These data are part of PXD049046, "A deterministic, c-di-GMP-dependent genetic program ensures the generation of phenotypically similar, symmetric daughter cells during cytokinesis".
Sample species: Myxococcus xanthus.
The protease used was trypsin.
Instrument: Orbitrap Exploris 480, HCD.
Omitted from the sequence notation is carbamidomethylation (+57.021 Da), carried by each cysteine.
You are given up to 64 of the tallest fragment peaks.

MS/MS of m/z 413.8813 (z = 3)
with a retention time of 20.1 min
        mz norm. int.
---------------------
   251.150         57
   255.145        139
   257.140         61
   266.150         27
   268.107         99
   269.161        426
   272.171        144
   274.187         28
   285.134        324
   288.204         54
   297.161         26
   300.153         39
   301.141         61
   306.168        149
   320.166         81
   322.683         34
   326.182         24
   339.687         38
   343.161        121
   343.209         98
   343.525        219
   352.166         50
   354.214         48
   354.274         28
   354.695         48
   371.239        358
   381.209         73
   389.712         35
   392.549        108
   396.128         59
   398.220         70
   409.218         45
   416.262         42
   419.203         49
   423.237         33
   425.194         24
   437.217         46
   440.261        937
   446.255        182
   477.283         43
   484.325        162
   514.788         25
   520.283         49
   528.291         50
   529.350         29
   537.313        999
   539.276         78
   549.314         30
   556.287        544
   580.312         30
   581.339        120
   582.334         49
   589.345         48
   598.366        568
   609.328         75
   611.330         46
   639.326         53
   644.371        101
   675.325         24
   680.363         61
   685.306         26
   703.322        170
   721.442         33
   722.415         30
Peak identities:
y5+	537.31
y4+	440.26
b5+	556.29
y5++	269.16
b2+	285.13
b6+	703.32
y2+	272.17
y2-NH3+	255.15
b6-H2O++	343.16
p-CH4SO+++	392.55
y3+	343.21
b3+	398.22
a2+	257.14
int HL	251.15
b6-CH4SO+	639.33
a5+	528.29
b6++	352.17
y5-NH3+	520.28
int HLTG	409.22
y4-NH3+	423.24
int PPA	266.15
b6-H2O+	685.31
a6+	675.33
y3-NH3+	326.18
Hits:
#1 FHLTGM(+15.99)PPAPR	high
Modified residues: oxidation on M6 | Molecular formula: C56H86N16O14S | Matched intensity: 58% | Cleavages seen: 7 of 10 | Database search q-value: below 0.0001 | Protein: Chaperone protein DnaK (dnaK, A0AAE6KSK2) | Protein positions: 450-460 | Measured neutral mass: 1238.622 Da